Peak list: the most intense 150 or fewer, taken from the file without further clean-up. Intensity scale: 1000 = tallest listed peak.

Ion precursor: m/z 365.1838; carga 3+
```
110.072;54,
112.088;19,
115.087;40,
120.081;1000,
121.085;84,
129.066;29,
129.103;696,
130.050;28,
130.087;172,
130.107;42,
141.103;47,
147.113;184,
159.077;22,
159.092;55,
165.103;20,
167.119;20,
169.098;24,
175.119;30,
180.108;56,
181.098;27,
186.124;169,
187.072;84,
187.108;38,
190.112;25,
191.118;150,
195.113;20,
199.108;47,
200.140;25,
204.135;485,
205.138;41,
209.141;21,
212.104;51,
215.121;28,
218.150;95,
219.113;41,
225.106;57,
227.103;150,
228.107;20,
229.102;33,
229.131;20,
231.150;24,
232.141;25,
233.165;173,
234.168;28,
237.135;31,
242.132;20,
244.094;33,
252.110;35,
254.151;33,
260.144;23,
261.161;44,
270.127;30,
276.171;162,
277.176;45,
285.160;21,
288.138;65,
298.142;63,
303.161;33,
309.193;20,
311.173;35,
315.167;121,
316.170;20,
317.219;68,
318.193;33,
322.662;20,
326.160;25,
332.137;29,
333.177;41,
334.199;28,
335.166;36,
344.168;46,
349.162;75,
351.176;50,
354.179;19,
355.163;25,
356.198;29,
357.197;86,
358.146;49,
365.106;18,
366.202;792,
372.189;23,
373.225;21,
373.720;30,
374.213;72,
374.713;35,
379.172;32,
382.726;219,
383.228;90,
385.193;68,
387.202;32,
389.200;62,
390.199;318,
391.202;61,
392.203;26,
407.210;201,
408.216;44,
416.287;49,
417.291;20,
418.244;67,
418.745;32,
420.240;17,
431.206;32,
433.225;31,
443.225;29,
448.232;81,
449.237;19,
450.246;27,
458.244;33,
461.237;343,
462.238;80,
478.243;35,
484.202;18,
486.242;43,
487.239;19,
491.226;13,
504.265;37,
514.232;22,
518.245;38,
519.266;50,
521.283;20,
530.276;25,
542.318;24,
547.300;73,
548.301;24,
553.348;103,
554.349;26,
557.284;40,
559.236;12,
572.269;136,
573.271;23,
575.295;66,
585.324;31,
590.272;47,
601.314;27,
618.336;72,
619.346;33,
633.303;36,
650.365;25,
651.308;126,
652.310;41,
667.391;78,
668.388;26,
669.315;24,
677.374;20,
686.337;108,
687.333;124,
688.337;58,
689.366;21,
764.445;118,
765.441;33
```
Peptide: FKMPEAGEGK (0.99)
Modified residues: none; Monoisotopic mass: 1092.5274 Da; Precursor mass error: +2.0 ppm; Protein: X antigen family member 2 (XAGE2, Q96GT9); Protein's organism: Homo sapiens; Order not fixed by the main ion series: F1-K2
Interpreted peaks: 120.08 [imm(F)]; 129.10 [y1-H2O]; 204.14 [y2]; 461.24 [y5]; 390.20 [y4]; 407.21 [b3]; 147.11 [y1]; 130.09 [y1-NH3]; 186.12 [y2-H2O]; 276.17 [b2]; 227.10 [int(PE)]; 572.27 [y6-H2O]; 687.33 [y7]; 315.17 [y3-H2O]; 686.34 [b6-H2O]; 357.20 [int(KMP)]; 121.09 [imm(F) M+1]; 187.07 [int(GE)]; 462.24 [y5 M+1]; 298.14 [int(PEA)]; 389.20 [b3-H2O]; 391.20 [y4 M+1]; 688.34 [y7 M+1]; 358.15 [int(MPE)]; 199.11 [int(PE-CO)]; 344.17 [y7^2]; 277.18 [b2 M+1]; 408.22 [b3 M+1]; 486.24 [int(KMPE)]; 130.11 [y1-H2O M+1]; 205.14 [y2 M+1]; 333.18 [y3]; 187.11 [y2-NH3]; 504.27 [b4]; 335.17 [y7-H2O^2]; 633.30 [b5]; 229.10 [int(MP)]; 244.09 [int(GEG)]; 443.23 [y5-H2O]; 129.07 [int(AG)]; 392.20 [y4 M+2]; 355.16 [int(PEAG)]; 669.32 [y7-H2O]; 573.27 [y6-H2O M+1]; 260.14 [int(KM)]; 372.19 [y4-H2O]; 159.08 [int(GE-CO)]; 228.11 [int(PE) M+1]; 316.17 [y3-H2O M+1]; 487.24 [b4-NH3]; 484.20 [int(PEAGE)]

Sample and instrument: Sample origin: Homo sapiens. Fragmentation technique: HCD.